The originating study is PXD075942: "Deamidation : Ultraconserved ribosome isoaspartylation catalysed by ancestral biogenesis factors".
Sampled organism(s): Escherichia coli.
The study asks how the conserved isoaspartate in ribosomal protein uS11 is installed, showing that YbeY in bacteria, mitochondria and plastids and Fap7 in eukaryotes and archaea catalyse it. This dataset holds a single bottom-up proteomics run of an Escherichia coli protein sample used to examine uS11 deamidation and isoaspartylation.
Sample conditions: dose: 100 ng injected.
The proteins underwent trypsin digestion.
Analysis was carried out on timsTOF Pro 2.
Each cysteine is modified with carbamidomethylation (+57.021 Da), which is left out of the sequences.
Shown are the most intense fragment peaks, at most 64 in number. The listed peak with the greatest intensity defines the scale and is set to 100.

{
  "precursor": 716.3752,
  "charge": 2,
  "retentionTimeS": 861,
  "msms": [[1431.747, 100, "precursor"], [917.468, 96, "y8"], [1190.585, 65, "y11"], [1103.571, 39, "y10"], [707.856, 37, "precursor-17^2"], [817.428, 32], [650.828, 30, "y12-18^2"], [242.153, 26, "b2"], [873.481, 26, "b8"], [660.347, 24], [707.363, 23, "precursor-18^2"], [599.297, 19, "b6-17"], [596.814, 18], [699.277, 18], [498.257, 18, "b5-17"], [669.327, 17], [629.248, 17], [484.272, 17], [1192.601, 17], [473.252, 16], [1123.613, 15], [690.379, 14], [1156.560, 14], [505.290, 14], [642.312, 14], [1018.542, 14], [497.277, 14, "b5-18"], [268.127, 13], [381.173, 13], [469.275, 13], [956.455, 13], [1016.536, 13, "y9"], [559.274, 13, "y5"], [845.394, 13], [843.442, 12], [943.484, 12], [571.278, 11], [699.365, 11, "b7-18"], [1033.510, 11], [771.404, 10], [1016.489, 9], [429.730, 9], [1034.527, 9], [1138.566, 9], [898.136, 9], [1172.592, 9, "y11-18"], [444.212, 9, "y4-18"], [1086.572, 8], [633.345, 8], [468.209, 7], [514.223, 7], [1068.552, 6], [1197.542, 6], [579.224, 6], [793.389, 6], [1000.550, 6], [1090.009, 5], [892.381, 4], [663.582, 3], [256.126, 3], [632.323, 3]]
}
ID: IQSSVTTRPDISQ, 85%; alternatively something unlisted, 15%
Mods: none | Chemical formula: C59H102N18O23 | Calculated mass: 1430.7365 Da | Error: -0.5 ppm | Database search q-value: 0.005 | From protein: ATP-dependent RNA helicase DeaD (deaD, Q8XA87) | Position in protein: 210-222 | Precursor neutral mass: 1430.736 Da | Specificity: one end was not made by the enzyme